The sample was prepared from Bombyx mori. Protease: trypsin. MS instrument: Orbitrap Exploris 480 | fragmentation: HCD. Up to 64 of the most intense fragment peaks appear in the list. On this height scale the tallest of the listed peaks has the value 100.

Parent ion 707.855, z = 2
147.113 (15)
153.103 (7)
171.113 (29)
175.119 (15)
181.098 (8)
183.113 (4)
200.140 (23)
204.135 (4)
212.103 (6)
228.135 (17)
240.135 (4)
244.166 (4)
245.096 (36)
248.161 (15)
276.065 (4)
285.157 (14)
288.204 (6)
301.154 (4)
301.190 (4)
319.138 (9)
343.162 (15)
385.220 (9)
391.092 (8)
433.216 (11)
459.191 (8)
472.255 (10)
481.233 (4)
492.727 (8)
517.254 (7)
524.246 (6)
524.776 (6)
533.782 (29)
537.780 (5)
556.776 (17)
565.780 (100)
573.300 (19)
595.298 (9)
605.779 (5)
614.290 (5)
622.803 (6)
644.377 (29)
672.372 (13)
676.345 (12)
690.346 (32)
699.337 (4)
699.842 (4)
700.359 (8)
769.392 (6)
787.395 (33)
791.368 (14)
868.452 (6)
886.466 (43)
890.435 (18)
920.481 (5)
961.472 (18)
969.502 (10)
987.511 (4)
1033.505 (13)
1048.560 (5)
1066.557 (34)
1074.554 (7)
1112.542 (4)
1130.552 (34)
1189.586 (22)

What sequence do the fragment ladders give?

The uncharged mass of the precursor at m/z 707.855 (2+) is 1413.695 Da.

y series, read from the C-terminus, starting from water plus a proton (19.018):
y1 147.113: +128.095 = K
y2 248.161: +101.048 = T
y3 385.220: +137.059 = H
y4 472.255: +87.035 = S
y5 573.300: +101.045 = T
y6 672.372: +99.072 = V
y7 787.395: +115.023 = D
y8 886.466: +99.071 = V
y9 1033.505: +147.039 = M(+15.99)
y10 1130.552: +97.047 = P
Going from the last y ion to the whole peptide (MH+): 284.15 = a gap (could be Q + R, in either order)

Beginning at a proton (1.007), read the b ions from the N-terminus:
b2 171.113: +170.106 = a gap (could be A + V, or G + L/I, in either order)
b3 285.157: +114.044 = N

Combined: [170.106 Da]NPM[Oxidation]VDVTSHTK. These steps give only the mass of each gap.

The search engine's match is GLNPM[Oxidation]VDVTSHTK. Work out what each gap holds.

GL weighs 170.106, for the gap of 170.106.
Its calculated mass is 1413.692 Da, and the precursor gives 1413.695.

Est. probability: 0.99
Annotation:
y1 147.113
y2 248.161
y3 385.220
y4 472.255
y5 573.300
y6 672.372
y7 787.395
y8 886.466
y9 1033.505
y9++ 517.254
y10 1130.552
y10++ 565.780
y11++ 622.803
b2 171.113
b3 285.157
y7-H2O 769.392
y8-H2O 868.452
y9-CH4SO 969.502
y10-CH4SO 1066.557
y10-H2O 1112.542
y10-CH4SO++ 533.782
y10-H2O++ 556.776
y11-NH3++ 614.290
b2-H2O 153.103
precursor-NH3++ 699.337
internal LN-CO 200.140
internal NP 212.103
internal LN 228.135
internal PM[Oxidation] 245.096
internal PM[Oxidation]VD 459.191
precursor-NH3++ iso1 699.842